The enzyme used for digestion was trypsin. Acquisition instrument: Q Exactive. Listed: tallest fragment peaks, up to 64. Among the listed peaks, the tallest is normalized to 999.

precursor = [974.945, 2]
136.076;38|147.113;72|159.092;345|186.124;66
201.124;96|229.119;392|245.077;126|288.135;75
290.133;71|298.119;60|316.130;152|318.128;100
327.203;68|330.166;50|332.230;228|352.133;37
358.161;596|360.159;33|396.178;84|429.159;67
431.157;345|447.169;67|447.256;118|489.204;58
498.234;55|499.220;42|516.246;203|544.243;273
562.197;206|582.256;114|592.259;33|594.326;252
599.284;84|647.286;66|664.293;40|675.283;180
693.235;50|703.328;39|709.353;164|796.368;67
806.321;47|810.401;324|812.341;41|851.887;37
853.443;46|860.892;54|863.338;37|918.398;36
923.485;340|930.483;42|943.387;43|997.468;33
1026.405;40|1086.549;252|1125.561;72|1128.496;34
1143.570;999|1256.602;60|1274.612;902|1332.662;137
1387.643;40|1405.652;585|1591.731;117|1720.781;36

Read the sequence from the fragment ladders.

Precursor (2+) at m/z 974.945: neutral mass 1947.875 Da.

y series from the C-terminal end, starting value H2O + H+ (19.018):
y1 147.113: +128.095 = K
y3 332.230: +185.117 = possibly G + K
y4 447.256: +115.026 = D
y5 594.326: +147.070 = F
y6 709.353: +115.027 = D
y7 810.401: +101.048 = T
y8 923.485: +113.084 = L/I
y9 1086.549: +163.064 = Y
y10 1143.570: +57.021 = G
y11 1274.612: +131.042 = M
y12 1405.652: +131.040 = M
y13 1591.731: +186.079 = W
y14 1720.781: +129.050 = E
Last y -> MH+ (whole peptide): 228.10 = possibly D + L/I, or E + V, or M + P, or N + N

The b ladder begins at 1.007 (a proton) and is read from the N-terminus:
b2 229.119: +228.112 = possibly D + L/I, or E + V, or M + P
b3 358.161: +129.042 = E
b4 544.243: +186.082 = W
b5 675.283: +131.040 = M
b6 806.321: +131.038 = M
b7 863.338: +57.017 = G
b8 1026.405: +163.067 = Y

Together the steps give <228.112>EWMMGYLTDFD<185.117>K, with each open stretch written as its mass. Read L as L or I.

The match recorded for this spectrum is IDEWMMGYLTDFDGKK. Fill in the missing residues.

Gap 228.112 -> ID (228.111)
Gap 185.117 -> GK (185.116)
The peptide's calculated mass is 1947.875 Da.

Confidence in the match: near certain, 99%
Peak annotations: 147.113 = y1, 332.230 = y3, 447.256 = y4, 594.326 = y5, 709.353 = y6, 810.401 = y7, 923.485 = y8, 1086.549 = y9, 1143.570 = y10, 1274.612 = y11, 1405.652 = y12, 703.328 = y12++, 1591.731 = y13, 796.368 = y13++, 1720.781 = y14, 860.892 = y14++, 918.398 = y15++, 229.119 = b2, 358.161 = b3, 544.243 = b4, 675.283 = b5, 806.321 = b6, 863.338 = b7, 1026.405 = b8, 1125.561 = y10-H2O, 1256.602 = y11-H2O, 1387.643 = y12-H2O, 851.887 = y14-H2O++, 201.124 = a2, 330.166 = a3, 516.246 = a4, 647.286 = a5, 186.124 = internal GK, 245.077 = internal DE, 288.135 = internal EW-CO, 290.133 = internal WM-CO, 298.119 = internal EW-H2O, 316.130 = internal EW, 318.128 = internal WM, 352.133 = internal MGY, 429.159 = internal EWM-H2O, 431.157 = internal DEW, 447.169 = internal EWM, 562.197 = internal DEWM, 136.076 = immonium Y, 159.092 = immonium W